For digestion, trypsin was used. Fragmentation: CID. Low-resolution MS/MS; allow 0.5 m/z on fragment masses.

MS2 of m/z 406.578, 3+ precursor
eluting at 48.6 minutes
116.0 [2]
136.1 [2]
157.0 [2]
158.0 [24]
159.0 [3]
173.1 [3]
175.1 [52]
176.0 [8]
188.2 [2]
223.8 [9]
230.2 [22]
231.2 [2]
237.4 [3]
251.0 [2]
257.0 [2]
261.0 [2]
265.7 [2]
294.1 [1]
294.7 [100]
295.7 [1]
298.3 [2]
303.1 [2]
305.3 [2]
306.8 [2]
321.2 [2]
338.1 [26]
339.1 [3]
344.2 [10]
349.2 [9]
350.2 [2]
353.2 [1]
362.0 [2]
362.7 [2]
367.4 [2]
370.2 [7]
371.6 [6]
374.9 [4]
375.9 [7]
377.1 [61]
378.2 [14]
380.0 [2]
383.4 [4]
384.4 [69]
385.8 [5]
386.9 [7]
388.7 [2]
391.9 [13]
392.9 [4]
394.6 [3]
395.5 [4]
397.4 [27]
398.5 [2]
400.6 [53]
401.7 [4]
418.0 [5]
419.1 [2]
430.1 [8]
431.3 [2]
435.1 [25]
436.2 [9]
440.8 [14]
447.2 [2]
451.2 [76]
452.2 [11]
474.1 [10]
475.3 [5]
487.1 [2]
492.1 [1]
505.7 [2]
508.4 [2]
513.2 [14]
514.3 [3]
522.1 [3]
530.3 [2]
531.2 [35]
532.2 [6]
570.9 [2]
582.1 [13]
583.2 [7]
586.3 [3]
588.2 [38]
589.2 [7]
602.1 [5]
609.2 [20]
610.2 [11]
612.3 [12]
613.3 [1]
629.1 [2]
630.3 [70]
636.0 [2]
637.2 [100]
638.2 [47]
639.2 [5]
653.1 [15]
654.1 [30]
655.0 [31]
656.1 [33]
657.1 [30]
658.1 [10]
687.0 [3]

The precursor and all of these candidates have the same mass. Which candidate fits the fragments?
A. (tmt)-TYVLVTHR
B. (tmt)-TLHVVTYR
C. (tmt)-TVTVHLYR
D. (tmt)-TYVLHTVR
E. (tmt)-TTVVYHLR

Candidate C: (tmt)-TVTVHLYR.

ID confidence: 98%
Fragment assignments:
- Y immonium, 136.1
- y1-NH3, 158.0
- y1, 175.1
- y4^2, 294.7
- a1, 303.1
- y2, 338.1
- y5^2, 344.2
- b5^2, 384.4
- y6^2, 394.6
- prec-H2O^3, 400.6
- b2, 430.1
- b2 M+1, 431.3
- y7-H2O^2, 435.1
- b6^2, 440.8
- y3, 451.2
- y3 M+1, 452.2
- b3-H2O or b7-H2O^2, 513.2
- b3, 531.2
- b3 M+1, 532.2
- y4, 588.2
- y4 M+1, 589.2
- b4-H2O, 612.3
- b4-H2O M+1, 613.3
- b4, 630.3